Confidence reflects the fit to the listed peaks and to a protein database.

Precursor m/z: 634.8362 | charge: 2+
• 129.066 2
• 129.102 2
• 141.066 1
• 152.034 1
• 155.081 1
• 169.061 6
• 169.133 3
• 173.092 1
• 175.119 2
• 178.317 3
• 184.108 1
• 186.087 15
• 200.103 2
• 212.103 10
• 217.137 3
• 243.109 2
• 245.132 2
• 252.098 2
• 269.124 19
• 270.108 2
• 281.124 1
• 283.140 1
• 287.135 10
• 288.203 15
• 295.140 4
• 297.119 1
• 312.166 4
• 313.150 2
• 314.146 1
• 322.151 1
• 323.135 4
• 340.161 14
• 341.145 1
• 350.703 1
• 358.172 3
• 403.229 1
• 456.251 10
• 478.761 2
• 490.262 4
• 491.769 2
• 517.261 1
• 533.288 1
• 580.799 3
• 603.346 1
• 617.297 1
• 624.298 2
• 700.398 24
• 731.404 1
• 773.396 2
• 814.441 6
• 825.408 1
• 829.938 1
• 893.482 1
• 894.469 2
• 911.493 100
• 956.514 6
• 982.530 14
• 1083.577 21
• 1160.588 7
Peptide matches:
1. GQTAPNPLSDLR, probability 99%
PTMs: none; Formula: C53H89N17O19; Calculated mass: 1267.6521 Da; Error: +4.6 ppm; Neutral mass: 1267.658 Da; Order not fixed by the main ion series: G1-Q2
Peak assignments:
• 129.066 2 unknown
• 129.102 2 unknown
• 141.066 1 unknown
• 152.034 1 unknown
• 155.081 1 internal TA-18
• 169.061 6 b2-17
• 169.133 3 unknown
• 173.092 1 internal TA
• 175.119 2 y1
• 178.317 3 unknown
• 184.108 1 internal PN-28
• 186.087 15 b2
• 200.103 2 unknown
• 212.103 10 internal PN
• 217.137 3 unknown
• 243.109 2 unknown
• 245.132 2 unknown
• 252.098 2 unknown
• 269.124 19 b3-18
• 270.108 2 b3-17
• 281.124 1 unknown
• 283.140 1 internal APN
• 287.135 10 b3
• 288.203 15 y2
• 295.140 4 unknown
• 297.119 1 unknown
• 312.166 4 unknown
• 313.150 2 unknown
• 314.146 1 unknown
• 322.151 1 unknown
• 323.135 4 unknown
• 340.161 14 b4-18
• 341.145 1 b4-17
• 350.703 1 y6^2
• 358.172 3 b4
• 403.229 1 y3
• 456.251 10 y8^2
• 478.761 2 unknown
• 490.262 4 y4
• 491.769 2 y9^2
• 517.261 1 unknown
• 533.288 1 y10-18^2
• 580.799 3 unknown
• 603.346 1 y5
• 617.297 1 unknown
• 624.298 2 internal PNPLSD
• 700.398 24 y6
• 731.404 1 unknown
• 773.396 2 unknown
• 814.441 6 y7
• 825.408 1 unknown
• 829.938 1 unknown
• 893.482 1 y8-18
• 894.469 2 y8-17
• 911.493 100 y8
• 956.514 6 unknown
• 982.530 14 y9
• 1083.577 21 y10
• 1160.588 7 unknown

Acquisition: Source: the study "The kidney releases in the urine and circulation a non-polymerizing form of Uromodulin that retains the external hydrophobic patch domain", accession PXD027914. Sample details: organism: Homo sapiens; method: Orbitrap Fusion Lumos, trypsin digest, EThcD. The peptides come from proteins digested with trypsin. Tandem mass spectra were obtained by HCD.